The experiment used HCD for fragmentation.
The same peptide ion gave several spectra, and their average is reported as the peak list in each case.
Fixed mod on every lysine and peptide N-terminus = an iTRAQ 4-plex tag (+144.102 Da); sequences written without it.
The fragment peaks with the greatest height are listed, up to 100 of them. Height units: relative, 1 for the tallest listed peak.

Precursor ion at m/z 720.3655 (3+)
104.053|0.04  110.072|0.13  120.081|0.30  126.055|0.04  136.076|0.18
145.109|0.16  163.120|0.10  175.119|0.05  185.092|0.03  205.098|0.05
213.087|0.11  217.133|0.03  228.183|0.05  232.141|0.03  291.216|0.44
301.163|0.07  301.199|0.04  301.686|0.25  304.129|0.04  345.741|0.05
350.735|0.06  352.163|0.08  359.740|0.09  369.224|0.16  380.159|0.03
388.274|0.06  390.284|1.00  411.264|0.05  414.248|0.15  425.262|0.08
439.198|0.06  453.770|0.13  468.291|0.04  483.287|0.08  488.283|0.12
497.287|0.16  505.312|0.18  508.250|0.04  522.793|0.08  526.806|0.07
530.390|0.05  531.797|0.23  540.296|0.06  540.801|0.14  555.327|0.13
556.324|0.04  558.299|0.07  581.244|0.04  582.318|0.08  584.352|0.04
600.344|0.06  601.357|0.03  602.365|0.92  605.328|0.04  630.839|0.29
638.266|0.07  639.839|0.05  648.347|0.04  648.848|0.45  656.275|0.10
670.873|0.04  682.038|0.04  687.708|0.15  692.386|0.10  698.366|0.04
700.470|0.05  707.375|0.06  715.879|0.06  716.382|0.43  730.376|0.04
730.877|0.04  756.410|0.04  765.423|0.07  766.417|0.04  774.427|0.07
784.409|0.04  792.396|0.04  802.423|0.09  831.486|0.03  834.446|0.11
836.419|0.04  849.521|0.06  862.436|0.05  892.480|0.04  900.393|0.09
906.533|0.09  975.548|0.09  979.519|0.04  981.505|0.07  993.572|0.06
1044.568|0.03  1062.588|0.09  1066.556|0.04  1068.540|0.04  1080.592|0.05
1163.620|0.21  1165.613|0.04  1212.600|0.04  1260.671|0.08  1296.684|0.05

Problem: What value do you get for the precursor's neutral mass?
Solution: Mass (neutral) 2158.075 Da, computed as (m/z − 1.00728) × 3.

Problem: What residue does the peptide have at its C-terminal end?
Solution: Lysine (K).

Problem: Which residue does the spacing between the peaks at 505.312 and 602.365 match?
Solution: The difference is 97.053, which corresponds to proline (P), residue mass 97.053.

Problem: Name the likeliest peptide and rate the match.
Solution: LKTSMGSSFS(ph)YPDVK (prob. 95%)

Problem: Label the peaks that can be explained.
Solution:
390.28	y2
602.37	y4
648.85	b10-H3PO4(2+)
291.22	y1
120.08	immonium F
301.69	y4(2+)
531.80	b8-H2O(2+)
505.31	y3
136.08	immonium Y
497.29	b7(2+)
145.11	intact tag
687.71	prec-H3PO4(3+)
540.80	b8(2+)
453.77	b6(2+)
488.28	y3-NH3
834.45	y6-H3PO4
213.09	internal-PD
975.55	b7-H2O
906.53	b6
359.74	b4(2+)
1062.59	b8-H2O
425.26	b5(2+)
765.42	y5
350.74	b4-H2O(2+)
993.57	b7
849.52	b5
1296.68	b10-H3PO4
530.39	b2
700.47	b4-H2O
1080.59	b8
730.88	b11-H3PO4(2+) isotope
836.42	b13-H3PO4(2+)
1068.54	y8-H3PO4
730.38	b11-H3PO4(2+)
766.42	y5 isotope
605.33	b9-H2O(2+)
584.35	y4-H2O
1212.60	y10-H3PO4
104.05	immonium M
185.09	internal-PD-CO

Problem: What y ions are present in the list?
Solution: y1, y2, y3, y4 and y5.

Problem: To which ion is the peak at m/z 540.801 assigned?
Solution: For m/z 540.801, the assignment is b8(2+): the first 8 residues (LKTSMGSS), charge 2+.

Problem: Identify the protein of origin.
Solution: Keratinocyte differentiation factor 1 (Kdf1, A2A9F4), residues 151 to 165.